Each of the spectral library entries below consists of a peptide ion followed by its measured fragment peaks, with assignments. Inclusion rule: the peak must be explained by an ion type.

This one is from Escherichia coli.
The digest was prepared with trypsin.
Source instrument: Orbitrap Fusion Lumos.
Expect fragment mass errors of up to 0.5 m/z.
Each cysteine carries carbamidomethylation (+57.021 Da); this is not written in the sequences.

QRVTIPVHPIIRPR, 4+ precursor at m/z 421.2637
157.1|37 [y1-H2O] 175.1|51 [y1] 268.2|19 [b2-NH3] 285.2|22 [b2] 376.3|83 [y6^2+]
384.2|30 [b3] 444.8|26 [y7^2+] 457.2|21 [a4 or b8-H2O^2+] 485.3|100 [b4] 524.3|17 [y4-NH3]
542.7|20 [y9^2+] 570.3|30 [a5] 598.3|98 [b5] 751.5|59 [y6] 752.4|35 [y6 isotope]
Assignment confidence: 99%